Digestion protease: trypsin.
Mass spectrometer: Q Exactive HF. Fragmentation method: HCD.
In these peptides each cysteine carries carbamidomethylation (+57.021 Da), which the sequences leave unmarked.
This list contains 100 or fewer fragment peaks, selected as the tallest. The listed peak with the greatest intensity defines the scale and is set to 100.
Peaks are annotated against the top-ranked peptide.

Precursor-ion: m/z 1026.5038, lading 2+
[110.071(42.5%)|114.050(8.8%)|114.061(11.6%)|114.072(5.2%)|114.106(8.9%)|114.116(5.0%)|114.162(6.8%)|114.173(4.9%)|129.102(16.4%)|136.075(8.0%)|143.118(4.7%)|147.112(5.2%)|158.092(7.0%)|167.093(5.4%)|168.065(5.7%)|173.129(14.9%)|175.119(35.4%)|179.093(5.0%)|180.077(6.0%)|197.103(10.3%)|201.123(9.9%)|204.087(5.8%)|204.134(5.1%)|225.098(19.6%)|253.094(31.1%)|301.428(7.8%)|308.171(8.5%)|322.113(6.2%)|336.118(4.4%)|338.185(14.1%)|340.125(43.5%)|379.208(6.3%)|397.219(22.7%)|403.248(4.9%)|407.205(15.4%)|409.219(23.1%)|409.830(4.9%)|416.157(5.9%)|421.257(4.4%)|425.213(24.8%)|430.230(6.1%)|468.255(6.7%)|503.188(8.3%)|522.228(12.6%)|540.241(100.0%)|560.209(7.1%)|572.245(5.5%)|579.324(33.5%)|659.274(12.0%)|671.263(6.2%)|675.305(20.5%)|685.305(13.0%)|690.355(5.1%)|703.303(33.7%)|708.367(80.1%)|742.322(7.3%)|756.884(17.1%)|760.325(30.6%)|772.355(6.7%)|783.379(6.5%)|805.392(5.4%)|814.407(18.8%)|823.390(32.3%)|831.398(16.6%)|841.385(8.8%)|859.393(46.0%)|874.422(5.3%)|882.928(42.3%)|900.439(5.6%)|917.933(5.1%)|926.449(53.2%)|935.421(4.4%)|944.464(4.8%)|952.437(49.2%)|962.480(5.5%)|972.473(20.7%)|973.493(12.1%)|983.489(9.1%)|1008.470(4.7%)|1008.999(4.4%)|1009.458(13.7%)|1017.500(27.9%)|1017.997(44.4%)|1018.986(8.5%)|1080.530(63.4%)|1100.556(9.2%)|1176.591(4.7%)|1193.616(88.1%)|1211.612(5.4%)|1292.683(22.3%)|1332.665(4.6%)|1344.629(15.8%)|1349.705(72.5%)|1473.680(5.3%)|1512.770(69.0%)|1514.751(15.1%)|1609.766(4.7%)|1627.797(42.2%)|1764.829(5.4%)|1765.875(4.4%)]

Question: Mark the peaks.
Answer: 175.119: y1 +R; 338.185: y2 +Y; 409.219: y3 +A; 579.324: y5 +GI; 708.367: y6 +E; 823.390: y7 +D; 952.437: y8 +E; 1080.530: y9 +K; 1193.616: y10 +L; 1292.683: y11 +V; 1349.705: y12 +G; 1512.770: y13 +Y; 756.884: y13^2; 1627.797: y14 +D; 814.407: y14^2; 882.928: y15^2 +H; 926.449: y16^2 +S; 201.123: b2 +SL; 425.213: b4 +SH; 540.241: b5 +D; 703.303: b6 +Y; 760.325: b7 +G; 859.393: b8 +V; 972.473: b9 +L; 1473.680: b13; 158.092: y1-NH3; 690.355: y6-H2O; 1176.591: y10-NH3; 874.422: y15-NH3^2; 917.933: y16-NH3^2; 407.205: b4-H2O; 522.228: b5-H2O; 742.322: b7-H2O; 841.385: b8-H2O; 1211.612: b11-H2O; 173.129: a2; 397.219: a4; 675.305: a6; 831.398: a8; 1017.500: prec-H2O^2; 1017.997: prec-NH3^2; 197.103: int(SH-CO); 225.098: int(SH); 253.094: int(HD); 322.113: int(SHD-H2O); 336.118: int(DYG); 340.125: int(SHD); 416.157: int(HDY); 503.188: int(SHDY); 110.071: H immonium; 136.075: Y immonium

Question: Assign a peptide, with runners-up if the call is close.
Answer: SLSHDYGVLKEDEGIAYR
Conf.: almost certain, 99%

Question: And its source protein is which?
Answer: Peroxiredoxin-2 (PRDX2, F7BFT1), residues 110 to 127.

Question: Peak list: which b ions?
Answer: b2, b4, b5, b6, b7, b8, b9 and b13.

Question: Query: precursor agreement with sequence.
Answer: A theoretical m/z of 1026.5053 puts the error at -1.4 ppm.